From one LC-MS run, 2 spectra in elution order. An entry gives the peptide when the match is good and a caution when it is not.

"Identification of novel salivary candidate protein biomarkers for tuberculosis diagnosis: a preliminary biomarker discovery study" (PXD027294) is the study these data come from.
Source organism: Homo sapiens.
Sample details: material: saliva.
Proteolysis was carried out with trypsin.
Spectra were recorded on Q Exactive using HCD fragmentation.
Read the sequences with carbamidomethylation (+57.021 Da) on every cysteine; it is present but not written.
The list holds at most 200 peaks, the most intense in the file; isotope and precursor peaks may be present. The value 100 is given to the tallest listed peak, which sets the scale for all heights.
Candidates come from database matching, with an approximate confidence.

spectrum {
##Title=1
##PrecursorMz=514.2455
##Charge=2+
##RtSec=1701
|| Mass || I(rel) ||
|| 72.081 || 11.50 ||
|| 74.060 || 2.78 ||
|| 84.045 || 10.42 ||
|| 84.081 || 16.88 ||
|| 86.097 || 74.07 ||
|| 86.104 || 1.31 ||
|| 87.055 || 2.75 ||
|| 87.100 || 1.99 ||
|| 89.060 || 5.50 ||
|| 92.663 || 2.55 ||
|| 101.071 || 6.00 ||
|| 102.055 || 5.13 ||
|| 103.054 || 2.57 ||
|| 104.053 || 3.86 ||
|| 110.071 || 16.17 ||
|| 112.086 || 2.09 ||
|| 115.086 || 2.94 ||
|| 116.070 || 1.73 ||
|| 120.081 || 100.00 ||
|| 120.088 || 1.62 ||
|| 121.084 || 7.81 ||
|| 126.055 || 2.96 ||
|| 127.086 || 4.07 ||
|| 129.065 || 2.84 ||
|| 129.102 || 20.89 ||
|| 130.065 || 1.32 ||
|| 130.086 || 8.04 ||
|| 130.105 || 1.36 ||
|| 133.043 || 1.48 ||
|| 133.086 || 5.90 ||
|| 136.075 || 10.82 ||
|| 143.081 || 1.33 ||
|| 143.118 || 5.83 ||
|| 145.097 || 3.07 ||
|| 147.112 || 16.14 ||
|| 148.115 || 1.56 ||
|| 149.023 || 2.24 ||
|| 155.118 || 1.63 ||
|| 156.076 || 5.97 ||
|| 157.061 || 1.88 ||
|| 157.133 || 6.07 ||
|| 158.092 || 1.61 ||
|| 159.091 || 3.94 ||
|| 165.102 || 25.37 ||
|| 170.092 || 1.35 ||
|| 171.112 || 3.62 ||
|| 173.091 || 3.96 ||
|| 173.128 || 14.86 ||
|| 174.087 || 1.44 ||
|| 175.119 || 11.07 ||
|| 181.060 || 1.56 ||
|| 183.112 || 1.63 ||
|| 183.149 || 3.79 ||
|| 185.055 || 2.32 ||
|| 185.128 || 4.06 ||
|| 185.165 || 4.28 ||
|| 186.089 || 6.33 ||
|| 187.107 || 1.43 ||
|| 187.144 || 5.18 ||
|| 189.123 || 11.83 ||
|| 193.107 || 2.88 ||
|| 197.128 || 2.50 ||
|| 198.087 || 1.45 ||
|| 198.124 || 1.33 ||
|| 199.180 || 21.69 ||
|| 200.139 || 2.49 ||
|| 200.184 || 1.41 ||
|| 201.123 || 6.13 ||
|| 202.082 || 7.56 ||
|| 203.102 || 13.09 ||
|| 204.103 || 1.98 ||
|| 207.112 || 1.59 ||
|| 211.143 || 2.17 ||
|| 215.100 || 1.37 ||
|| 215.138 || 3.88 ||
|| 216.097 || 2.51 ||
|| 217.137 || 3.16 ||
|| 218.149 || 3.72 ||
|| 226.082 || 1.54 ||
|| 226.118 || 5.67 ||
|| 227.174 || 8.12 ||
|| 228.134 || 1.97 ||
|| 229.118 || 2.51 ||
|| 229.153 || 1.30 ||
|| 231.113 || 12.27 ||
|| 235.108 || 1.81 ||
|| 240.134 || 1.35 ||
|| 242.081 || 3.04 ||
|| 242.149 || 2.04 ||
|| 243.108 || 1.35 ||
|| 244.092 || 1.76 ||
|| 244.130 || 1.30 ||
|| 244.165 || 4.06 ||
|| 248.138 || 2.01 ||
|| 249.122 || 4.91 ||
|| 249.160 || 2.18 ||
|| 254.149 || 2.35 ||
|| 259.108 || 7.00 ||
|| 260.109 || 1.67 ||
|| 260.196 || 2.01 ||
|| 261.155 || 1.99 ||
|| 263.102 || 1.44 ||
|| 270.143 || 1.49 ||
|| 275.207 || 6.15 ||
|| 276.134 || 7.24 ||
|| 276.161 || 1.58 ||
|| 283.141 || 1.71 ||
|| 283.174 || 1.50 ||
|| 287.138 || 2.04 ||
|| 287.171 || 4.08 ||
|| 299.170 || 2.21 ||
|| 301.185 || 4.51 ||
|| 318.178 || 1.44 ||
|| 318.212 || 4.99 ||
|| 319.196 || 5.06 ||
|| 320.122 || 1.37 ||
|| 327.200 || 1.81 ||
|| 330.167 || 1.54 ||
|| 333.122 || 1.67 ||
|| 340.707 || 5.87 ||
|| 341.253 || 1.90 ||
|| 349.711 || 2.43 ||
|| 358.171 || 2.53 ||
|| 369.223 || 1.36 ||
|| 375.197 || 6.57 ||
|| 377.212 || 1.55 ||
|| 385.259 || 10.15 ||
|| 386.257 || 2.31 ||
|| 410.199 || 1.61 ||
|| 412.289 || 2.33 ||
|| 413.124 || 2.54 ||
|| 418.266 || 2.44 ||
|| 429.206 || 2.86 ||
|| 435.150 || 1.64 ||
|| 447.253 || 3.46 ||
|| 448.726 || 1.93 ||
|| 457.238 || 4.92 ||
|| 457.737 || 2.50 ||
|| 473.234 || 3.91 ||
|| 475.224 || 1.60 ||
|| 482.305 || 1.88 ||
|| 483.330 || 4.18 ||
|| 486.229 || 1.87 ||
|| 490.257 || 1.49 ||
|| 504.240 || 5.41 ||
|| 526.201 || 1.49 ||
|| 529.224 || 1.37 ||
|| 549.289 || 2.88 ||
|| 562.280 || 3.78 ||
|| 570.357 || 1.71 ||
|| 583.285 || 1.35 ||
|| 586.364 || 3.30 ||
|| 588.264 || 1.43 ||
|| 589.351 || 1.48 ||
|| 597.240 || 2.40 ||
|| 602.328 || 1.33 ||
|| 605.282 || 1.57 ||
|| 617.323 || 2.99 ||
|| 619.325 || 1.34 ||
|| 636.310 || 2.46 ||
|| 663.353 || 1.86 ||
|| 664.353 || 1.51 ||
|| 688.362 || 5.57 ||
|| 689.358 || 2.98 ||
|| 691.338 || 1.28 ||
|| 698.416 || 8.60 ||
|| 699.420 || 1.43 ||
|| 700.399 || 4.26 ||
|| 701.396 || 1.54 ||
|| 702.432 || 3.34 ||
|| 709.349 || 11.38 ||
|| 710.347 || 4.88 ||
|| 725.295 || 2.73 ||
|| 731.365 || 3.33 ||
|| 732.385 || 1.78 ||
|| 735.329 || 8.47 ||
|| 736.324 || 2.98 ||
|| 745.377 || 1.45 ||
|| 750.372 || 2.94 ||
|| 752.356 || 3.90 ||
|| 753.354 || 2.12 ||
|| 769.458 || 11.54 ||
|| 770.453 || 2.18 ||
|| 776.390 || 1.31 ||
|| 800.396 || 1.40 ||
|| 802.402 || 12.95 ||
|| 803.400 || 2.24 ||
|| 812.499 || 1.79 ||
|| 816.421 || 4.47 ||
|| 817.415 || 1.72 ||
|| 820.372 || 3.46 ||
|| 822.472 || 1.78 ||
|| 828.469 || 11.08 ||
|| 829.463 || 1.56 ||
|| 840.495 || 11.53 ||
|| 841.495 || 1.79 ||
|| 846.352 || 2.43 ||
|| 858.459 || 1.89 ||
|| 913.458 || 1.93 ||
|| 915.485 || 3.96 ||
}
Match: unidentified

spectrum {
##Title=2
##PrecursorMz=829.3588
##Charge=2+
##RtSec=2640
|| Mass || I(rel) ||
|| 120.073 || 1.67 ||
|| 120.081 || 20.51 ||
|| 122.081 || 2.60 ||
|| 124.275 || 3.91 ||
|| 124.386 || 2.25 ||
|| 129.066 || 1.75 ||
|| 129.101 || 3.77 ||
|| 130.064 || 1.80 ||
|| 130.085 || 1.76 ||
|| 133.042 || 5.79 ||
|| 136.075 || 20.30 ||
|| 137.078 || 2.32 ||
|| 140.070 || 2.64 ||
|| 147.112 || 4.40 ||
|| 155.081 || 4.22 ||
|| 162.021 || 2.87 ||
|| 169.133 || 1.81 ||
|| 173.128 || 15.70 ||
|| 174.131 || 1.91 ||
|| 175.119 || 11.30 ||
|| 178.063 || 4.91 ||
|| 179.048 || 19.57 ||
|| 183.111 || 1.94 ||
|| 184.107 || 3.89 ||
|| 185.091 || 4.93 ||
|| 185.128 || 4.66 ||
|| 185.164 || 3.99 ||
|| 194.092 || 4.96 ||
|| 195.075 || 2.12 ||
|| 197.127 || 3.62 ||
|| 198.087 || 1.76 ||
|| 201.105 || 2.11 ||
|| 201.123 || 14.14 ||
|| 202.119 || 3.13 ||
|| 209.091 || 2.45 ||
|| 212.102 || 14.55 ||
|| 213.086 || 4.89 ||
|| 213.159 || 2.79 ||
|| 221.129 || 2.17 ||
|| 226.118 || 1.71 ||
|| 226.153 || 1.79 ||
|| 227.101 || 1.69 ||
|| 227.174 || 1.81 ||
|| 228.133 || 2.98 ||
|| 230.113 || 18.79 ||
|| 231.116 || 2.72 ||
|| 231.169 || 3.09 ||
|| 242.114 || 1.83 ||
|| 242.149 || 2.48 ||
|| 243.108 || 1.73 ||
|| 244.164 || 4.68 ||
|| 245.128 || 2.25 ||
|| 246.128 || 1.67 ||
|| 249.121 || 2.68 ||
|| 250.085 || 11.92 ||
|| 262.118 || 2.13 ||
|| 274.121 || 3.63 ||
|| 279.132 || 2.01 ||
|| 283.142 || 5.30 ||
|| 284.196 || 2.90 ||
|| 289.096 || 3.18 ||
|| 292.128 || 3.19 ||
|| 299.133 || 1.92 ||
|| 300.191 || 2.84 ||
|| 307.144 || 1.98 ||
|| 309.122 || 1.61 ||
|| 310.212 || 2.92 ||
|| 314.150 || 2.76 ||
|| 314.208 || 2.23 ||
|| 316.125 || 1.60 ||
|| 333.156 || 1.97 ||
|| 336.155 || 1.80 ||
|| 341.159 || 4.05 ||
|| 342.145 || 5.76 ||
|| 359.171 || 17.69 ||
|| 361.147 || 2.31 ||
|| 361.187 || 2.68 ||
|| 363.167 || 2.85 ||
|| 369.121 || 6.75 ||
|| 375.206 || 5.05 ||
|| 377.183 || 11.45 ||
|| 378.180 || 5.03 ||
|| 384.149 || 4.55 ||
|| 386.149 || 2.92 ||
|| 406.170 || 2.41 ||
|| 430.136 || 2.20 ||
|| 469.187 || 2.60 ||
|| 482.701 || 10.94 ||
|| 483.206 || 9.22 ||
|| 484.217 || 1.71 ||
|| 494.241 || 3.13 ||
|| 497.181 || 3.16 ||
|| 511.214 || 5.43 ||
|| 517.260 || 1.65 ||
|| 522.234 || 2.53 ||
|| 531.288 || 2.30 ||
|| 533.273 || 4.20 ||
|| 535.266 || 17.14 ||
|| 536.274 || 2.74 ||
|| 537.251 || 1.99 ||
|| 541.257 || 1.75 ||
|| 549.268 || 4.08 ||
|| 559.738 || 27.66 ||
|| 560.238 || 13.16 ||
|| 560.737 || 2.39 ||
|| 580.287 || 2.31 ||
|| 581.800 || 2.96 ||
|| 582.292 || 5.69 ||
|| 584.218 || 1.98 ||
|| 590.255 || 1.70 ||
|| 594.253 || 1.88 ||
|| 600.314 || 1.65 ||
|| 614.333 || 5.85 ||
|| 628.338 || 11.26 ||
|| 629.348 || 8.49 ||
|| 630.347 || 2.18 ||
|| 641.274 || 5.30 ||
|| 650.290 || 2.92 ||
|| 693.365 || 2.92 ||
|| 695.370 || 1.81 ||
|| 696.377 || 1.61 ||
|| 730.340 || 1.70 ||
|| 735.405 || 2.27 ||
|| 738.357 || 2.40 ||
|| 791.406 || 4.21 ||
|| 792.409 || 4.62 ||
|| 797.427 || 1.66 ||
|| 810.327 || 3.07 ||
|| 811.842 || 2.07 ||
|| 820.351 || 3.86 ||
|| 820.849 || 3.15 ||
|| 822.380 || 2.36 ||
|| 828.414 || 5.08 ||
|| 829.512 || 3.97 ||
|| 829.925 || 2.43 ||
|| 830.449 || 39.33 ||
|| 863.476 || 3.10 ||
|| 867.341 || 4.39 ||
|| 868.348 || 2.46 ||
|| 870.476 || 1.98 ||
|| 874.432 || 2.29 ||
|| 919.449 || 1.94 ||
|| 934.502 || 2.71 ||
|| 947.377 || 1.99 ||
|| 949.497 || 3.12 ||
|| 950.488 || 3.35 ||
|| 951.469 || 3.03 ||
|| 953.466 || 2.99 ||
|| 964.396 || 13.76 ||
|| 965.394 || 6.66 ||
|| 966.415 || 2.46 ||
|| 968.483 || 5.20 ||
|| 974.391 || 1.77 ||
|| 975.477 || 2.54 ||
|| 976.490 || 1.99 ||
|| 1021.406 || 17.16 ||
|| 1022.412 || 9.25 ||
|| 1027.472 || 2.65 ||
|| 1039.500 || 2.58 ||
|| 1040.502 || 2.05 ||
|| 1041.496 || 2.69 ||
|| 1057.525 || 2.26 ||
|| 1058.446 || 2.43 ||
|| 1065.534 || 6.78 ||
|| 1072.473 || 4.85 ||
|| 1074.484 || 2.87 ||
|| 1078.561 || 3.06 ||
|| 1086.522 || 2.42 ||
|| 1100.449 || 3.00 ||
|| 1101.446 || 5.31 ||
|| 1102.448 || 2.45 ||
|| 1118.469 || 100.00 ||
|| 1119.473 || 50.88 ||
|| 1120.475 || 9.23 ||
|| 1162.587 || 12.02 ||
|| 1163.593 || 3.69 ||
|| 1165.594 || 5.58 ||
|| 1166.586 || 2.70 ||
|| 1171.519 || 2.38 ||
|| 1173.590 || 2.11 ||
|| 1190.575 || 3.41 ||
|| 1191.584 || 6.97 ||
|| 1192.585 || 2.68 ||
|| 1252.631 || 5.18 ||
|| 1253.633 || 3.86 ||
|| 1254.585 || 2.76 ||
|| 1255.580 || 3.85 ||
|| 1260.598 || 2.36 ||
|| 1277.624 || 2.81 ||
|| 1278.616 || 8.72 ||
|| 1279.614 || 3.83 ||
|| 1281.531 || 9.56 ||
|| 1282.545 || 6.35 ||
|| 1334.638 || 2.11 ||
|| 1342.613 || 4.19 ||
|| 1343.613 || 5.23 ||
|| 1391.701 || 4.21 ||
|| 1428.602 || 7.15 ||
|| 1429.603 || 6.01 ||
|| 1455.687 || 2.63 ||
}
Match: QTFYPGPGCDSLCR
P(correct): 99%
Calculated monoisotopic mass: 1656.7025 Da
Precursor mass error: +0.4 ppm
Identified fragments:
175.12	y1+
535.27	y4+
650.29	y5+
810.33	y6+
867.34	y7+
964.40	y8+
482.70	y8++
1021.41	y9+
511.21	y9++
1118.47	y10+
559.74	y10++
1281.53	y11+
641.27	y11++
1428.60	y12+
230.11	b2+
377.18	b3+
517.26	y4-H2O+
947.38	y8-NH3+
1100.45	y10-H2O+
1101.45	y10-NH3+
212.10	b2-H2O+
213.09	b2-NH3+
359.17	b3-H2O+
522.23	b4-H2O+
202.12	a2+
820.35	prec-H2O++
155.08	PG internal
173.13	SL-CO internal
183.11	SL-H2O internal
201.12	SL internal
221.13	TF-CO internal
246.13	LC-CO internal
249.12	TF internal
274.12	LC internal
430.14	PGCD internal
469.19	PGPGC internal
120.08	immonium F
133.04	immonium C(cam)
136.08	immonium Y
137.08	immonium Y isotope
174.13	SL-CO internal isotope
231.12	b2+ isotope
483.21	y8++ isotope
536.27	y4+ isotope
560.24	y10++ isotope
560.74	y10++ 2nd isotope
820.85	prec-H2O++ isotope
868.35	y7+ isotope
965.39	y8+ isotope
1022.41	y9+ isotope
1102.45	y10-NH3+ isotope
1119.47	y10+ isotope
1120.48	y10+ 2nd isotope
1282.55	y11+ isotope
1429.60	y12+ isotope